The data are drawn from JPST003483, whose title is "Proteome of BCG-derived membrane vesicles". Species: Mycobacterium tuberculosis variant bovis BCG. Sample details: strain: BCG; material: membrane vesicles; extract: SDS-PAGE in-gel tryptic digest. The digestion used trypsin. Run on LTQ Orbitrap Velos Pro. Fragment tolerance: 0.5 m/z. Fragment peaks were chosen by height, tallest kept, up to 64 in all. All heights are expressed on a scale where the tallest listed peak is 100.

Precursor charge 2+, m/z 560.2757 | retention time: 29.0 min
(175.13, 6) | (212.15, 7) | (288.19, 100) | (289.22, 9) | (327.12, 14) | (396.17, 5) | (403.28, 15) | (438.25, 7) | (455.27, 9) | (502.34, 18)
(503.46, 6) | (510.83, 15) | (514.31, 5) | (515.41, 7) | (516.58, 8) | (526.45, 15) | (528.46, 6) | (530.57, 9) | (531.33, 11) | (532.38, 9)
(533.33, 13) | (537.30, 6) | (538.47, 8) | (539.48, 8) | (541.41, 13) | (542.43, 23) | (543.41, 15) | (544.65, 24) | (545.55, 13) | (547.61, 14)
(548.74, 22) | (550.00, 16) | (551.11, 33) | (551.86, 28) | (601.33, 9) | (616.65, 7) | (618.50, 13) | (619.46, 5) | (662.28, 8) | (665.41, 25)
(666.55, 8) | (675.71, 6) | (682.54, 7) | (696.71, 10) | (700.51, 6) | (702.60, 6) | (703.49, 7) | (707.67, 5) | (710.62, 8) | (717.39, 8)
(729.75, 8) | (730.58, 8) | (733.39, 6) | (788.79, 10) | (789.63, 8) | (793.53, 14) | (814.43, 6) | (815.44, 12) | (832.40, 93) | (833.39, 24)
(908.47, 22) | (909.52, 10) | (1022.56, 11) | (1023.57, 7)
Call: PNDQYVDLR
Probability: 99%
Alternatives: nothing close
PTMs: none; Chemical formula: C48H74N14O17; Calculated mass: 1118.5356 Da; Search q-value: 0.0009; Protein match: Glutamine synthetase (glnA1, P9WN39); Protein's organism: Mycobacterium tuberculosis; Observed mass: 1118.537 Da; Cleavage: one end was not made by the enzyme; Residues whose order the peaks leave open: none
Peaks accounted for:
y1: 175.13
b2: 212.15
y2: 288.19
b3: 327.12
y3: 403.28
b4-NH3: 438.25
b4: 455.27
y4: 502.34
y4 iso1: 503.46
parent-H2O++: 551.11
b5-NH3: 601.33
y5: 665.41
y5 iso1: 666.55
b6: 717.39
y6: 793.53
b7-H2O: 814.43
b7-NH3: 815.44
b7: 832.40
b7 iso1: 833.39
y7: 908.47
y7 iso1: 909.52
y8: 1022.56
y8 iso1: 1023.57